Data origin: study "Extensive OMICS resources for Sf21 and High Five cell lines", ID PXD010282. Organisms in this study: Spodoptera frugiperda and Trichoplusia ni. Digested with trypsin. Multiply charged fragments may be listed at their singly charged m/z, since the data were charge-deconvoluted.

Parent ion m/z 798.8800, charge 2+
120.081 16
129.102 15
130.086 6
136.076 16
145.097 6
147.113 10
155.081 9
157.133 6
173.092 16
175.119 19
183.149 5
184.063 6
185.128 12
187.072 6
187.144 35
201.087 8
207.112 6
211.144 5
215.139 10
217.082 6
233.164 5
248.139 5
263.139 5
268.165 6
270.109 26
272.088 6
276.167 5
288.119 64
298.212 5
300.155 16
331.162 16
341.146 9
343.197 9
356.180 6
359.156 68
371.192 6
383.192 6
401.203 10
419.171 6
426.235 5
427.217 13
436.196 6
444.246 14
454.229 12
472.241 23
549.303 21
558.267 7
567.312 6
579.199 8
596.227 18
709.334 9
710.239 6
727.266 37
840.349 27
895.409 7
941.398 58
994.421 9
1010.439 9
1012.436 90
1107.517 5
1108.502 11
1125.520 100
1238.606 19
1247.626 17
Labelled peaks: y1 +R = 175.119 | y2 +T = 276.167 | y3 +C(cam) = 436.196 | y4 +C(cam) = 596.227 | y5 +M = 727.266 | y6 +I = 840.349 | y7 +T = 941.398 | y8 +A = 1012.436 | y9 +L = 1125.520 | y10 +I = 1238.606 | b2 +AT = 173.092 | b3 +D = 288.119 | b4 +A = 359.156 | b5 +I = 472.241 | y3-NH3 = 419.171 | y4-NH3 = 579.199 | y5-NH3 = 710.239 | y8-H2O = 994.421 | y9-H2O = 1107.517 | y9-NH3 = 1108.502 | b2-H2O = 155.081 | b3-H2O = 270.109 | b4-H2O = 341.146 | b5-H2O = 454.229 | b6-H2O = 567.312 | a2 = 145.097 | a4 = 331.162 | a5 = 444.246 | int AI-CO = 157.133 | int AI = 185.128 | int DA = 187.072 | int TI-CO = 187.144 | int TI = 215.139 | int TD = 217.082 | int AIL = 298.212 | int DAI = 300.155 | int TDAI = 401.203
Best candidate: ATDAILATIMC(cam)C(cam)TR
Estimated confidence: 0.99
Calculated monoisotopic mass: 1595.7470 Da; Share of listed intensity explained: 77%; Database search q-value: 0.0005